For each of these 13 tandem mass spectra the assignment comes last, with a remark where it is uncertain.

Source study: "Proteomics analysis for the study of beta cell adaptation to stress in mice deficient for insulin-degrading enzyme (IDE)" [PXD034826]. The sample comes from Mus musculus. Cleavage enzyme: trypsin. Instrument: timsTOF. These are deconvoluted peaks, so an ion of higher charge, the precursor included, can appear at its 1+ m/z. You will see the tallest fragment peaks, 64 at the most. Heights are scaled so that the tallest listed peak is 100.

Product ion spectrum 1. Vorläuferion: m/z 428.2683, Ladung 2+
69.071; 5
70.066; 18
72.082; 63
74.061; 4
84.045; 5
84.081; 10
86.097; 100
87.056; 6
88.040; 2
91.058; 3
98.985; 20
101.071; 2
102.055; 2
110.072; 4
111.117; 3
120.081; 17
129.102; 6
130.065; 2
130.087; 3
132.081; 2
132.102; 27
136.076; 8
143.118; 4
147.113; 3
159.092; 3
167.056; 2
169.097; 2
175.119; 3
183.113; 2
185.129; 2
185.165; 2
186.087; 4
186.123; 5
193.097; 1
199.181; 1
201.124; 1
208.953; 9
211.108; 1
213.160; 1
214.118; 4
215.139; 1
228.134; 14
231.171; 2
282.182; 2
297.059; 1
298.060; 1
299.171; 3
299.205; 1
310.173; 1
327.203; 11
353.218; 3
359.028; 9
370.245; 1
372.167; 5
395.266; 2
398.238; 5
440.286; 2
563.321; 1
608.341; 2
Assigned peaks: 72.08 = immonium V; 86.10 = immonium L/I; 87.06 = immonium N; 132.10 = y1; 185.13 = internal-LA; 186.09 = internal-AN; 186.12 = internal-NV-CO; 211.11 = b2-NH3; 213.16 = y2-H2O; 214.12 = internal-NV; 228.13 = b2; 231.17 = y2; 299.17 = internal-LAN; 299.21 = a3; 310.17 = b3-NH3; 327.20 = b3; 398.24 = y4-H2O; 440.29 = b4; 608.34 = b6-NH3
Shortlist: {"LNVLANVI": "95%"}
PTMs: none
Molecular formula: C39H70N10O11
Monoisotopic mass: 854.5226 Da
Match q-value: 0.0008
Cleavage: one end was not made by the enzyme

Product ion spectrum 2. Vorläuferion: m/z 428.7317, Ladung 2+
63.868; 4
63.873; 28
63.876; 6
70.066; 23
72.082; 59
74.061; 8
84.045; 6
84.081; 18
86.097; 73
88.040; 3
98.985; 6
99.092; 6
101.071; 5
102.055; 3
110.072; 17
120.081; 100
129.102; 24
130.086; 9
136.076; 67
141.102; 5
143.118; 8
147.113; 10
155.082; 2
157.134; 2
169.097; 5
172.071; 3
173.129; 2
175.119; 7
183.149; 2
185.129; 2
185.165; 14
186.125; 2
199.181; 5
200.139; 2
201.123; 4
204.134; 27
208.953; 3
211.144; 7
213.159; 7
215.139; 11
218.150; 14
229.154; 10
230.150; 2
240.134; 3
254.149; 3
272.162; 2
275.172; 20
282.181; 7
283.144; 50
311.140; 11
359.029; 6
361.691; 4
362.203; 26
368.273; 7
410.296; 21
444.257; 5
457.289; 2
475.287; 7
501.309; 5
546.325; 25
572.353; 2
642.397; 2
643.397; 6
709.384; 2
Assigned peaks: 84.05 = immonium Q-NH3; 84.08 = immonium K-NH3; 86.10 = immonium L/I; 101.07 = immonium Q; 120.08 = immonium F; 129.10 = y1-H2O; 130.09 = y1-NH3; 136.08 = immonium Y; 147.11 = y1; 157.13 = internal-AL-CO; 185.13 = internal-AL; 283.14 = a2; 311.14 = b2; 362.20 = y3; 475.29 = y4; 546.33 = y5; 709.38 = y6
Shortlist: {"FYALQSK": "65%", "FYVSNVK": "10%"}

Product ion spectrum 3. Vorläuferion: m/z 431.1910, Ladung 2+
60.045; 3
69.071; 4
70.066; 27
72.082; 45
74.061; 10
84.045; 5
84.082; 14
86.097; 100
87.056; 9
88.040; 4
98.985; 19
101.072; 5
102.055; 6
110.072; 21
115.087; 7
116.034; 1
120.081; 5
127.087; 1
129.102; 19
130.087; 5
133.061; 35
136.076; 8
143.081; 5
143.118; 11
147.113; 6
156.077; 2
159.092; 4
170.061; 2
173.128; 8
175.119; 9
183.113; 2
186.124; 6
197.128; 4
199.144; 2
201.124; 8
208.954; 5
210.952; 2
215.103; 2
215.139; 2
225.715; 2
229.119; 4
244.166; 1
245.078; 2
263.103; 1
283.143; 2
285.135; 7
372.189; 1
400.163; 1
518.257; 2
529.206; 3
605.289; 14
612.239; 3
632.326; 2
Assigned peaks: 72.08 = immonium V; 74.06 = immonium T; 84.05 = immonium E-H2O; 87.06 = immonium N; 88.04 = immonium D; 102.06 = immonium E; 110.07 = immonium H; 116.03 = y1-NH3; 120.08 = immonium F; 133.06 = y1; 215.10 = y2-NH3; 285.14 = b2; 400.16 = b3; 529.21 = b4; 612.24 = b5-H2O
Shortlist: {"HFDETVN": "45%"}

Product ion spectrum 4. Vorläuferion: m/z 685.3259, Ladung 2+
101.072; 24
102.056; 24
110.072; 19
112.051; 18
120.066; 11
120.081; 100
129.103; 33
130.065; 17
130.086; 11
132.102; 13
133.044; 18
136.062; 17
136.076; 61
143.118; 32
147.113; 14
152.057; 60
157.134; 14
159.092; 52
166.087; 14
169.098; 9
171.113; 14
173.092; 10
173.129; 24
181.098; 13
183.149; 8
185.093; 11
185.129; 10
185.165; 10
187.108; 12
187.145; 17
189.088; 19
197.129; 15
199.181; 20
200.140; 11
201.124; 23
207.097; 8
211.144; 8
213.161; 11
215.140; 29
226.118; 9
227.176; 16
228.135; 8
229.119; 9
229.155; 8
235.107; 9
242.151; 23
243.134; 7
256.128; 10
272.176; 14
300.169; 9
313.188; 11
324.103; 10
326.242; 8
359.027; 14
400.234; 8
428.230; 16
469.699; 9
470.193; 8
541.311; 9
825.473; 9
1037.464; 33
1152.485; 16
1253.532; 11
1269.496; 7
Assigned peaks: 101.07 = a2; 102.06 = y1-H2O; 120.07 = y1; 133.04 = immonium C(cam); 136.08 = immonium Y; 159.09 = immonium W; 189.09 = y2-H2O; 207.10 = y2; 242.15 = b3; 400.23 = a4; 428.23 = b4; 541.31 = b5
Shortlist: {"GALWILGEYC(+57.02)ST": "75%"}

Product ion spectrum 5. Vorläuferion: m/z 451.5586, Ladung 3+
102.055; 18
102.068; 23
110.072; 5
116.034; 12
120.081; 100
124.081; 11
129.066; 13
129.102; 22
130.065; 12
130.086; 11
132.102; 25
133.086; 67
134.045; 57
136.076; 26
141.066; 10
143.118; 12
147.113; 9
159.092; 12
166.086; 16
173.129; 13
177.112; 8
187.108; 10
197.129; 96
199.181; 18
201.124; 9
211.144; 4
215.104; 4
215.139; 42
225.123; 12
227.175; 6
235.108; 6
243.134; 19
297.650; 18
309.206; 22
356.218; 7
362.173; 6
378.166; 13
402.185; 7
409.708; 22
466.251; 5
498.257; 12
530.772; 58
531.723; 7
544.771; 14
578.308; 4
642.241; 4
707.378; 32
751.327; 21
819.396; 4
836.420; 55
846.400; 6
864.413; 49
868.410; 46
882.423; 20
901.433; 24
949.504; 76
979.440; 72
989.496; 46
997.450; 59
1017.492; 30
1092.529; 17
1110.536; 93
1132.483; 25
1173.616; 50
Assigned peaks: nothing assigned
Shortlist: not identified

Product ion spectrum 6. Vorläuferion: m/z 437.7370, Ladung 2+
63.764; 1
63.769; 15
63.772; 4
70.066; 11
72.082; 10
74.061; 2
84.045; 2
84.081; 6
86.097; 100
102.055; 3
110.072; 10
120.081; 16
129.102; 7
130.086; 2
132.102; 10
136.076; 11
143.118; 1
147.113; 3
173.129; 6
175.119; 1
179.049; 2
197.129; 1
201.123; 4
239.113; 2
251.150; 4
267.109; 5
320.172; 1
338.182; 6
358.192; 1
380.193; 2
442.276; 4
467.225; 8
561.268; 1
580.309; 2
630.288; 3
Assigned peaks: 84.05 = immonium E-H2O; 86.10 = immonium L/I; 102.06 = immonium E; 110.07 = immonium H; 132.10 = y1; 136.08 = immonium Y; 173.13 = internal-LS-CO; 201.12 = internal-LS; 239.11 = a2; 267.11 = b2; 380.19 = b3; 467.23 = b4; 630.29 = b5
Shortlist: {"HELSYLL": "55%"}

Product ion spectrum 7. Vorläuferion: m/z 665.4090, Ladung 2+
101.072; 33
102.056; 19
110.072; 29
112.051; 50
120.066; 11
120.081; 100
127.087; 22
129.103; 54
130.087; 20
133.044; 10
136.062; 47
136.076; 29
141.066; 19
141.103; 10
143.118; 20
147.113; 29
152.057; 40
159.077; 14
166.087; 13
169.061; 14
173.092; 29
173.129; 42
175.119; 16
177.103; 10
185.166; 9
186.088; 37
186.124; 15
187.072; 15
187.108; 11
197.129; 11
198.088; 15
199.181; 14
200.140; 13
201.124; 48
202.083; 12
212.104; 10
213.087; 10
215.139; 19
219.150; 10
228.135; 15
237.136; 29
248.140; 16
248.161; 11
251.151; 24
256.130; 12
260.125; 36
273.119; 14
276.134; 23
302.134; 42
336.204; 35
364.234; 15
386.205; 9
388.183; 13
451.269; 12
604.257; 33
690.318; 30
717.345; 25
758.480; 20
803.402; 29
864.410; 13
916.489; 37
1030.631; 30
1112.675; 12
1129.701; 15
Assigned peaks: 101.07 = immonium Q; 129.10 = y1-H2O; 130.09 = y1-NH3; 147.11 = y1; 173.13 = a2; 201.12 = b2; 248.16 = y2; 758.48 = y7; 1030.63 = y9; 1112.68 = y10-NH3; 1129.70 = y10
Shortlist: {"SLVSK(+57.02)GILVQTK": "40%"}

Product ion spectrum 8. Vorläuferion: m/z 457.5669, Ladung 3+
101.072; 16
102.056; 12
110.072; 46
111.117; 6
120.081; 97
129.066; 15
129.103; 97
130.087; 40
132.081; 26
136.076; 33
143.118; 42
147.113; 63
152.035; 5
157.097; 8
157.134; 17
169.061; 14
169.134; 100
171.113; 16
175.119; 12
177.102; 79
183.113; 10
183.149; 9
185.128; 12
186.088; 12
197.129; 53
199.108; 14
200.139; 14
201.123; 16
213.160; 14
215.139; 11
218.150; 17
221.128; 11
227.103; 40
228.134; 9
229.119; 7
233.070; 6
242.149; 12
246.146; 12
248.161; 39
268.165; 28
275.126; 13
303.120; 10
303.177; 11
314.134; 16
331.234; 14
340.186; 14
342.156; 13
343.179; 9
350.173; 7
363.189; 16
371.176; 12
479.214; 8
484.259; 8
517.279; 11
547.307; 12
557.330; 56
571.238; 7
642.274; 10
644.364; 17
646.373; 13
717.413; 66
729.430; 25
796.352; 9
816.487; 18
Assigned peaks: 102.06 = immonium E; 110.07 = immonium H; 120.08 = immonium F; 129.10 = y1-H2O; 130.09 = y1-NH3; 147.11 = y1; 200.14 = y2-H2O; 201.12 = y2-NH3; 218.15 = y2; 314.13 = internal-SPE; 331.23 = y3; 340.19 = internal-PEI; 342.16 = b2; 479.21 = b3; 557.33 = y5; 644.36 = y6; 796.35 = b6-H2O
Shortlist: {"FH(+57.02)HTFSPEIAK": "50%", "(+57.02)-FHHTFSPEIAK": "20%"}

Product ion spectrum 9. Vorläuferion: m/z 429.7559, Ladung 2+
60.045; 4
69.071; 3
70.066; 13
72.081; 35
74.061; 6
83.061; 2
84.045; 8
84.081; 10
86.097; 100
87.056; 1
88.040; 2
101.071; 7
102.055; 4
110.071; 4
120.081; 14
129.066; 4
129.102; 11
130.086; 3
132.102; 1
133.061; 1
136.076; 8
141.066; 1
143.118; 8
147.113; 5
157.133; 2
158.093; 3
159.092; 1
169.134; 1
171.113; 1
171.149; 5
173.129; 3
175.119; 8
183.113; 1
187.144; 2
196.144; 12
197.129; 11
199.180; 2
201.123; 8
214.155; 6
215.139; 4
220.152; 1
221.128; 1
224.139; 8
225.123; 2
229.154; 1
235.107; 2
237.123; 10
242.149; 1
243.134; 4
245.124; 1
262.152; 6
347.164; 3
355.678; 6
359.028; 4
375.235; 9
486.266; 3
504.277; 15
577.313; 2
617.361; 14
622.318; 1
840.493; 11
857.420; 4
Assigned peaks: 60.05 = immonium S; 84.05 = immonium E-H2O; 86.10 = immonium L/I; 101.07 = a1; 102.06 = immonium E; 158.09 = y1-NH3; 173.13 = internal-IS-CO; 175.12 = y1; 183.11 = internal-IS-H2O; 201.12 = internal-IS; 214.16 = a2; 215.14 = internal-IE-CO; 224.14 = b2-H2O; 225.12 = b2-NH3; 242.15 = b2; 243.13 = internal-IE; 245.12 = y2-NH3; 262.15 = y2; 375.24 = y3; 486.27 = y4-H2O; 504.28 = y4; 617.36 = y5
Shortlist: {"QLIEISR": "99%"}
PTMs: none
Molecular formula: C37H67N11O12
Monoisotopic mass: 857.4971 Da
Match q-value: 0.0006
Protein match: Secretogranin-2 (Scg2, Q03517)
Location: 352-358
Cleavage: one end was not made by the enzyme

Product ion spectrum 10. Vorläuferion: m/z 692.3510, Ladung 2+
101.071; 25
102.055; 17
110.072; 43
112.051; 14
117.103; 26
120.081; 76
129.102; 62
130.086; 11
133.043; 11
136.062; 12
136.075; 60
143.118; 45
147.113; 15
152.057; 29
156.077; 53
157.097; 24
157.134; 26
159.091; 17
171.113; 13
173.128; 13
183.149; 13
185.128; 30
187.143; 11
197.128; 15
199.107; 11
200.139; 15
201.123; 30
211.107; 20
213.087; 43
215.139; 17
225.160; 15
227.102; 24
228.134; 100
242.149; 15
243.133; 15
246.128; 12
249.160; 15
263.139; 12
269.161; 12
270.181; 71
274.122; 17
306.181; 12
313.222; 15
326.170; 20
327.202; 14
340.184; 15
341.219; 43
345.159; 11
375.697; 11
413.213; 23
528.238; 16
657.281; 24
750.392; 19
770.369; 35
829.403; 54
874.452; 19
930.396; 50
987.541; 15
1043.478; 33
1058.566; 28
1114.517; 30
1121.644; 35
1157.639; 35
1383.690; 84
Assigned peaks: 102.06 = immonium E; 110.07 = immonium H; 129.10 = a2; 133.04 = immonium C(cam); 156.08 = y1; 157.10 = b2; 269.16 = y2; 270.18 = b3; 313.22 = a4; 341.22 = b4; 345.16 = internal-ALC(+57.02); 413.21 = y4; 528.24 = y5; 657.28 = y6; 770.37 = y7; 930.40 = y8; 1043.48 = y9; 1114.52 = y10; 1383.69 = precursor
Shortlist: {"GVIALC(+57.02)IEDGSIH": "99%"}
PTMs: carbamidomethylation on C6
Molecular formula: C59H98N16O20S
Monoisotopic mass: 1382.6864 Da
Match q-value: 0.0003
Protein match: Succinate dehydrogenase [ubiquinone] flavoprotein subunit, mitochondrial (Sdha, Q8K2B3)
Location: 233-245
Cleavage: one end was not made by the enzyme

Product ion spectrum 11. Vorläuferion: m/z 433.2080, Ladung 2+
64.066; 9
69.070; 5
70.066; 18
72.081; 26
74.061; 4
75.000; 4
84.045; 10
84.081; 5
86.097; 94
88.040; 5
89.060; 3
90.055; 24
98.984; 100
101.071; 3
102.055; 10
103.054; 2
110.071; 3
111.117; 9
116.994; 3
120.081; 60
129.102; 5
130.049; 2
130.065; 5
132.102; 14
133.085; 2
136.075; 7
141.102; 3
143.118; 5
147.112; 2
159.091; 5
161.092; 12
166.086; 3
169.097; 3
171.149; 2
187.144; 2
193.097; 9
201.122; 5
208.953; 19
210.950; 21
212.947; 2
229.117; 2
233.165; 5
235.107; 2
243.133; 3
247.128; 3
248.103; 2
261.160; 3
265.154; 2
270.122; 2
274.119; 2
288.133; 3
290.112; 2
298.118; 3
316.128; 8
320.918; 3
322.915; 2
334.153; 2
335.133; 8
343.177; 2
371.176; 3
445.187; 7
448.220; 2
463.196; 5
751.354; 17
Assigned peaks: nothing assigned
Shortlist: none found

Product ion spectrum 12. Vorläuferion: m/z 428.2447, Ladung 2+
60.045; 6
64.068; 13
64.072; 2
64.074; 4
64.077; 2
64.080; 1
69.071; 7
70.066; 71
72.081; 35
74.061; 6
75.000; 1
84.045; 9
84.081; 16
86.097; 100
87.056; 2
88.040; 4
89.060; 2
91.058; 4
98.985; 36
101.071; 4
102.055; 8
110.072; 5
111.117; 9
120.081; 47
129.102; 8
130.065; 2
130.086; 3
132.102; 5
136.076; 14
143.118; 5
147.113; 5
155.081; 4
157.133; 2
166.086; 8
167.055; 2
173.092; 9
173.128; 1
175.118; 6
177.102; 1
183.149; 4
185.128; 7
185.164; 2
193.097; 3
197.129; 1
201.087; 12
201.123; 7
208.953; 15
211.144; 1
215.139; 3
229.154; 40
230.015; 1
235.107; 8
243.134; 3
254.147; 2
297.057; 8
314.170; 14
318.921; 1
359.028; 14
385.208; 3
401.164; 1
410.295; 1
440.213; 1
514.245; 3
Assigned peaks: 70.07 = immonium P; 84.05 = immonium E-H2O; 86.10 = immonium L/I; 102.06 = immonium E; 132.10 = y1; 157.13 = internal-LA-CO; 173.09 = a2; 185.13 = internal-LA; 201.09 = b2; 211.14 = y2-H2O; 215.14 = internal-EL-CO; 229.15 = y2; 243.13 = internal-EL; 314.17 = b3; 385.21 = b4; 514.25 = b5
Shortlist: {"AELAELPL": "98%"}
PTMs: none
Molecular formula: C39H66N8O13
Monoisotopic mass: 854.4749 Da
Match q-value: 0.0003
Protein match: Vacuolar protein sorting-associated protein 35 (Vps35, Q9EQH3)
Location: 574-581
Cleavage: one end was not made by the enzyme

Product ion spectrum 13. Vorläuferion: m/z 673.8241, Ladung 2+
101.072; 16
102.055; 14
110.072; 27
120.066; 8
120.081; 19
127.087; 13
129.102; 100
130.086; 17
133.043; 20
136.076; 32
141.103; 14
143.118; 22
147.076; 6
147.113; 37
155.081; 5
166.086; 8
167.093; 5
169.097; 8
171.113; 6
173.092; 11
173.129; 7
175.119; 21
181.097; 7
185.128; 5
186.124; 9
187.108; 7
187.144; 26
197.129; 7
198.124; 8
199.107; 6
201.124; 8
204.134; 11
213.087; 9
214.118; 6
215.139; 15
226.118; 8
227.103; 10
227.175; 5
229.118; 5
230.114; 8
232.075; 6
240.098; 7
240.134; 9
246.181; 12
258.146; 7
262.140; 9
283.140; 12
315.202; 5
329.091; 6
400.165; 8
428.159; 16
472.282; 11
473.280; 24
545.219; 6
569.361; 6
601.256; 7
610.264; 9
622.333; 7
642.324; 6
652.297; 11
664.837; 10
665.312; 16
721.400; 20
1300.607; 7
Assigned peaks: 102.06 = a1; 120.07 = y1; 133.04 = immonium C(cam); 173.09 = y2-H2O; 622.33 = b6; 665.31 = precursor-NH3^2; 721.40 = b7
Shortlist: {"ERPAPAVSSTC(+57.02)AT": "50%"}